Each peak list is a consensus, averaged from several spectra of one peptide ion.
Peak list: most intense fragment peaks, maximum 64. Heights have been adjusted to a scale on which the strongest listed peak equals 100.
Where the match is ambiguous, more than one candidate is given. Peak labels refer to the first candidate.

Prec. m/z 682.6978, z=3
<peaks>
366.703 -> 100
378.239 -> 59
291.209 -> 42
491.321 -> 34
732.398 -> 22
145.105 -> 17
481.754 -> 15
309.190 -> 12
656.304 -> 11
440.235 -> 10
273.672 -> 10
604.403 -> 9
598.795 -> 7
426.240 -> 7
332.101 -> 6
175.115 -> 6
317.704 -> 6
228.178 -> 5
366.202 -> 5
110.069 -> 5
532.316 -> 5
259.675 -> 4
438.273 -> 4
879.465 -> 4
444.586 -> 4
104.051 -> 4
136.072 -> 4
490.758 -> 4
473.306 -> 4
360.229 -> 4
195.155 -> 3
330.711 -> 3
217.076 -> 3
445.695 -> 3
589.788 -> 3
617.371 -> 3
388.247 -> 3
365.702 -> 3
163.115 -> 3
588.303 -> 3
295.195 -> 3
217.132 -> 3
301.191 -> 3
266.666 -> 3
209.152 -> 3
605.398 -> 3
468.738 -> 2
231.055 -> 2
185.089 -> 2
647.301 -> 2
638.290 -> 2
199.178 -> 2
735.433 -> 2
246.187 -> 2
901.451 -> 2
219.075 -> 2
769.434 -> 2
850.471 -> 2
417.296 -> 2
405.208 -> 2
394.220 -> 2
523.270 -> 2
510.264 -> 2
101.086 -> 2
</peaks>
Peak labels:
- 104.05: imm M
- 145.11: tag ion
- 209.15: b1^2+
- 217.08: int(TD)
- 231.06: int(DD)
- 273.67: b2^2+
- 291.21: y1
- 309.19: b3^2+
- 332.10: int(TDD)
- 360.23: y2-H2O
- 366.70: b4^2+
- 378.24: y2
- 417.30: b1
- 440.24: b5^2+
- 473.31: y3-H2O
- 481.75: b6-H2O^2+
- 490.76: b6^2+
- 491.32: y3
- 589.79: b8-H2O^2+
- 598.80: b8^2+
- 604.40: y4
- 605.40: y4 iso1
- 617.37: b3
- 647.30: b9-H2O^2+
- 656.30: b9^2+
- 732.40: b4
- 735.43: y5
- 850.47: y6
- 879.47: b5
First choice: (itraq4)-K(itraq4)EADFTTDDMILSK(itraq4)
Probability correct: 0.99
Runners-up: -
Modified residues: an iTRAQ 4-plex tag on the N-terminus, an iTRAQ 4-plex tag on K1 and an iTRAQ 4-plex tag on K14; Calculated mass: 2045.0716 Da; Share of listed intensity explained: 78%; Protein match: Chloroplast stem-loop binding protein of 41 kDa b, chloroplastic (CSP41B, Q9SA52); Taxon: Arabidopsis thaliana; Order not fixed by the main ion series: T7-D8

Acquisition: The analysed material came from Arabidopsis thaliana. The experiment used HCD for fragmentation.